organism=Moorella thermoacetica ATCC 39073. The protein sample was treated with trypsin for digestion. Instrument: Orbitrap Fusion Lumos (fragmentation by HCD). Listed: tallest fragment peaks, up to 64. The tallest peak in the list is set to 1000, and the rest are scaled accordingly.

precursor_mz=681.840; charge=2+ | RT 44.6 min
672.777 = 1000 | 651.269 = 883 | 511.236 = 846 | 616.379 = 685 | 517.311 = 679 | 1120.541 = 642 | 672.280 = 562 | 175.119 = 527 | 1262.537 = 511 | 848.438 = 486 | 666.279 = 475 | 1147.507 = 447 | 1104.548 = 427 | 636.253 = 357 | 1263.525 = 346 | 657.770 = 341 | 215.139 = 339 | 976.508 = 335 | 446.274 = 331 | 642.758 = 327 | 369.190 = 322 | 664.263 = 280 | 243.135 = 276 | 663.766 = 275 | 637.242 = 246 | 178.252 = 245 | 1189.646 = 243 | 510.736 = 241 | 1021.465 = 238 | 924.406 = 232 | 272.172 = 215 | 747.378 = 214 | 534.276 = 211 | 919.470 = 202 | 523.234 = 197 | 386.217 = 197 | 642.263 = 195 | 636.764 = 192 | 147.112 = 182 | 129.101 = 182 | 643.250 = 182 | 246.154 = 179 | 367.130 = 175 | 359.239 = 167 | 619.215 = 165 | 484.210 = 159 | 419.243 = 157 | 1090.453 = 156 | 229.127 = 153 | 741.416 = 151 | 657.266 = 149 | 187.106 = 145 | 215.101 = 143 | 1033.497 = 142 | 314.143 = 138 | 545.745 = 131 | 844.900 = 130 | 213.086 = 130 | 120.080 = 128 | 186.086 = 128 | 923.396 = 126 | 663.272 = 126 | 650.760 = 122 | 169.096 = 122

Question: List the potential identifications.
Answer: LESNATNVDMLR
Reliability: 0.99
Alternative assignments: none in contention

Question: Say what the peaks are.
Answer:
* 175.119 = y1
* 215.139 = a2
* 243.135 = b2
* 419.243 = y3
* 534.276 = y4
* 747.378 = y6
* 848.438 = y7
* 919.470 = y8
* 1033.497 = y9
* 1120.541 = y10

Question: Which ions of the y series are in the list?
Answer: y1, y3, y4, y6, y7, y8, y9 and y10.